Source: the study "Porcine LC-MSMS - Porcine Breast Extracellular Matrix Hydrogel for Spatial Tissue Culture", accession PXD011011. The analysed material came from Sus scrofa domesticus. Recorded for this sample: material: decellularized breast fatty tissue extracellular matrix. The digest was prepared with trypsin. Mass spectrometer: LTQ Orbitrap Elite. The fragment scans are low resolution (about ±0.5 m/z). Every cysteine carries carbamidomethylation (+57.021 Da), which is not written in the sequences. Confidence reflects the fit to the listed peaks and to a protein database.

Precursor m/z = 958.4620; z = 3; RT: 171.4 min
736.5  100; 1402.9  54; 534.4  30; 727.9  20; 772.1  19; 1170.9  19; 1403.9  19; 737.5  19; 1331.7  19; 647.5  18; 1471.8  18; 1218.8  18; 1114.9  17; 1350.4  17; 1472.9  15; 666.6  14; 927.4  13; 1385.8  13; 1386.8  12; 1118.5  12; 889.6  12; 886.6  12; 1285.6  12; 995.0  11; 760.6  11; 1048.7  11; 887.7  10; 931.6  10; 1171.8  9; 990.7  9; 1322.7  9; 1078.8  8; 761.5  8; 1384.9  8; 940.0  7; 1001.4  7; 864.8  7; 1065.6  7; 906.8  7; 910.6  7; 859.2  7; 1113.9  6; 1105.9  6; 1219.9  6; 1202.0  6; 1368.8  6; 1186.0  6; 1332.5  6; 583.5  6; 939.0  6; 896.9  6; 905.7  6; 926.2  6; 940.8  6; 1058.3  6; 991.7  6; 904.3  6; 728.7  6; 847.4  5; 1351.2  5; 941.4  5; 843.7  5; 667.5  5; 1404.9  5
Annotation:
534.4  y4
647.5  y5
760.6  y6
889.6  y7
990.7  y8
1218.8  y10
1471.8  y13
736.5  y13^2
772.1  y14^2
864.8  y16^2
886.6  b9
1331.7  b13
666.6  b13^2
1402.9  b14
1170.9  b23^2
1350.4  b26^2
1384.9  b14-H2O
1385.8  b14-NH3
1048.7  b21-H2O^2
991.7  y8 13C
1219.9  y10 13C
1332.5  b13 13C
1386.8  b14-NH3 13C
1403.9  b14 13C
1472.9  y13 13C
Possible sequences:
1. NVSTGDVNVEMNAAPGVDLTELLNNMR | 0.90
Modifications: none; Calculated mass: 2872.3695 Da; Matched intensity: 60%; Precursor neutral mass: 2872.364 Da; Specificity: one end was not made by the enzyme; Order not shown by the fragments: N1-V9, E10-M11, N12-A13, P15-V17, D18-L19, N24-M26